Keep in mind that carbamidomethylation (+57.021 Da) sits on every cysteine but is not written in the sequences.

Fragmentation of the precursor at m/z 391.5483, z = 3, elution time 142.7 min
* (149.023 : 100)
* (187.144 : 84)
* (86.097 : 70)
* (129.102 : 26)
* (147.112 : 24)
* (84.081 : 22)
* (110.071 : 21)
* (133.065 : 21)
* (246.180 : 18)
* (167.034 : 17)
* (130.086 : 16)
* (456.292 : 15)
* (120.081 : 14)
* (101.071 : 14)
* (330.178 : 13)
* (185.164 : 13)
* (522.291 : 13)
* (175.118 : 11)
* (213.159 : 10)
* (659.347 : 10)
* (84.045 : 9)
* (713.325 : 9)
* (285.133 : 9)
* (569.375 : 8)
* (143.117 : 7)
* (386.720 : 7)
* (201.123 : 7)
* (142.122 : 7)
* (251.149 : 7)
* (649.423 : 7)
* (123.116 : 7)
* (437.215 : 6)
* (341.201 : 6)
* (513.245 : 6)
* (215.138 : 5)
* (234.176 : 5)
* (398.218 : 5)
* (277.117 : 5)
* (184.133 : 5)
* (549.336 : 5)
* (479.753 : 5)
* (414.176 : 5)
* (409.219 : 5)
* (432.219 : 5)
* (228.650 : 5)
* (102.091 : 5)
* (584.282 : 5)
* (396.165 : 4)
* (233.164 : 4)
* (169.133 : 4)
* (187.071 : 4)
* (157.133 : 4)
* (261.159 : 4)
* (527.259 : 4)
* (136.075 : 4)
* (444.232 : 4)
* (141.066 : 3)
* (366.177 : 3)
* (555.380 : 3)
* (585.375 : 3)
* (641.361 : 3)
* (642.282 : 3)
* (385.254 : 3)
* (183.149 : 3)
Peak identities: 147.112 is y1 +K; 246.180 is y2 +V; 522.291 is y4 +FE; 659.347 is y5 +H; 330.178 is y5^2; 386.720 is y6^2 +L; 444.232 is y7^2 +D; 479.753 is y8^2 +A; 215.138 is b2 +TI; 129.102 is y1-H2O; 130.086 is y1-NH3; 187.144 is a2; 187.071 is AD internal; 251.149 is LH internal; 277.117 is FE internal; 285.133 is HF internal; 366.177 is DLH internal; 396.165 is HFE-H2O internal; 398.218 is LHF internal; 414.176 is HFE internal; 437.215 is ADLH internal; 513.245 is DLHF internal; 527.259 is LHFE internal; 84.045 is imm. E-H2O; 84.081 is imm. K-NH3; 86.097 is imm. L/I; 110.071 is imm. H; 120.081 is imm. F
Ranking:
1. TIADLHFEVK	0.99
Modifications: none
Elemental formula: C54H85N13O16
Calculated monoisotopic mass: 1171.6237 Da
Share of listed intensity explained: 55%
Bonds covered: 7 of 9
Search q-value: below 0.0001
From protein: Titin isoform X1 (ttn.1, A0AC58GHJ4)
Position in protein: 14948-14957
Organism: Danio rerio

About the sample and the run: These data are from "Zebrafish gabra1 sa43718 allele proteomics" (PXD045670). Source organism: Danio rerio. Sample details: material: whole brain homogenate. The digesting enzyme was trypsin. Measured on Q Exactive.